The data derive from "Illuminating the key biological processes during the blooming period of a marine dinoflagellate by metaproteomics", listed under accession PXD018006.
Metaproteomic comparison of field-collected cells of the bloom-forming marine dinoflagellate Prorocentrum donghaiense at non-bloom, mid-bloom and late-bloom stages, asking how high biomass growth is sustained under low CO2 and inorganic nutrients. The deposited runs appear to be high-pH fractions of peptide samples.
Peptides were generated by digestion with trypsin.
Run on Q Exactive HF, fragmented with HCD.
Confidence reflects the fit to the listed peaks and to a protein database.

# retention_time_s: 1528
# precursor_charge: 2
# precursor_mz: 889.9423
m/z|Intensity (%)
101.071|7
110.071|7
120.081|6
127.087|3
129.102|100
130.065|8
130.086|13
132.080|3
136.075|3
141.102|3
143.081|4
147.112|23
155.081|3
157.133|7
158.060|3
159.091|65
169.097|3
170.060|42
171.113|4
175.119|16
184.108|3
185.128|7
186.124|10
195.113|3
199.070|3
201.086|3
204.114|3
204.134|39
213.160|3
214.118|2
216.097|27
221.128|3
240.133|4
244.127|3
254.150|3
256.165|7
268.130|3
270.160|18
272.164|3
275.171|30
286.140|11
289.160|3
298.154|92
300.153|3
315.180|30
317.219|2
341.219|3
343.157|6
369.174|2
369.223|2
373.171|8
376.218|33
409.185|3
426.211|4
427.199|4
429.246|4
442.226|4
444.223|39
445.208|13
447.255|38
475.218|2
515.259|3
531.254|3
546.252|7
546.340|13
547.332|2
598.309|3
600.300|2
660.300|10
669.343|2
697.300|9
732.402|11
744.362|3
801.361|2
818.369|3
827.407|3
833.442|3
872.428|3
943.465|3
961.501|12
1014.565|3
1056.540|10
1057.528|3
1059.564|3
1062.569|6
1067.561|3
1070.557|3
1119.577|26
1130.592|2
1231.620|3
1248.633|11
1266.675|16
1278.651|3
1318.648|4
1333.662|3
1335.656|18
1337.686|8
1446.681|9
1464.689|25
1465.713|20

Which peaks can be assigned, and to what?
147.112	y(1)+
204.134	y(2)+
275.171	y(3)+
376.218	y(4)+
447.255	y(5)+
732.402	y(7)+
833.442	y(8)+
961.501	y(10)+
1119.577	y(12)+
1335.656	y(14)+
1464.689	y(15)+
315.180	b(2)+
444.223	b(3)+
531.254	b(4)+
660.300	b(5)+
818.369	b(7)+
445.208	b(8)++
129.102	y(1)-H2O+
130.086	y(1)-NH3+
186.124	y(2)-H2O+
429.246	y(5)-H2O+
1446.681	y(15)-H2O+
298.154	b(2)-NH3+
426.211	b(3)-H2O+
427.199	b(3)-NH3+
171.113	internal VA
244.127	internal ATA
159.091	immonium W

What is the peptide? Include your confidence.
{"WKESEGTAGTWVATAGK": 0.99}

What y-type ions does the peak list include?
y1, y2, y3, y4, y5, y7, y8, y10, y12, y14 and y15.

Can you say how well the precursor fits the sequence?
Error +3.7 ppm vs. calculated m/z 889.9390.

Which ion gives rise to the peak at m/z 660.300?
Assignment for m/z 660.300: b(5)+, i.e. the first 5 residues (WKESE), charge 1+.